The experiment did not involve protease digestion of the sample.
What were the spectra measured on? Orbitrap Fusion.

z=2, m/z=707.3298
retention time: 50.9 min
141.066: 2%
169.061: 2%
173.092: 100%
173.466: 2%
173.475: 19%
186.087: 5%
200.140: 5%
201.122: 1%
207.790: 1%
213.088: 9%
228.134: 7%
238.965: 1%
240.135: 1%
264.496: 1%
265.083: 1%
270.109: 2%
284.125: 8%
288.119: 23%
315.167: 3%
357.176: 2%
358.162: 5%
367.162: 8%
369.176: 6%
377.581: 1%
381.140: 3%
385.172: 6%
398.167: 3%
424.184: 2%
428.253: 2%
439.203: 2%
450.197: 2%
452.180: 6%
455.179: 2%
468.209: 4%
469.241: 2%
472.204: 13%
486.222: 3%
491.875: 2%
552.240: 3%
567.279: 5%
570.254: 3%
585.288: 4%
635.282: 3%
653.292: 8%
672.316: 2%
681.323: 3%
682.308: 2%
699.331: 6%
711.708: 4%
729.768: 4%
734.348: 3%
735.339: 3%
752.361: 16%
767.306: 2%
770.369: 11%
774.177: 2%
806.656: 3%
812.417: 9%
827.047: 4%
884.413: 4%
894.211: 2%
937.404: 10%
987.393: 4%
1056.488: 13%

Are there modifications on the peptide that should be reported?
The answer is no.

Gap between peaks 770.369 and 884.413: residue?
The observed gap, 114.044, agrees with the residue mass of asparagine (N), 114.043.

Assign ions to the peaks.
* 169.061 = b2-NH3
* 173.092 = y2
* 186.087 = b2
* 200.140 = int. NI-CO
* 201.122 = int. TV
* 213.088 = int. PD
* 228.134 = int. NI
* 270.109 = y3-H2O
* 284.125 = int. PDA
* 288.119 = y3
* 315.167 = int. TVN
* 357.176 = int. NIE
* 358.162 = int. IED
* 381.140 = b4-NH3
* 385.172 = int. PDAT
* 398.167 = b4
* 428.253 = int. TVNI
* 452.180 = b5-NH3
* 472.204 = int. NIED
* 486.222 = int. PDATT
* 552.240 = b6-H2O
* 570.254 = b6
* 585.288 = int. PDATTV
* 653.292 = b7-H2O
* 752.361 = b8-H2O
* 770.369 = b8
* 884.413 = b9

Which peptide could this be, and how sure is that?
{"ANPDATTVNIEDPG": "secure"}

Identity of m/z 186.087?
m/z 186.087 = b2; the first 2 residues (AN), charge 1+.

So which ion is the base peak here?
m/z 173.092 = y2; the last 2 residues (PG), charge 1+.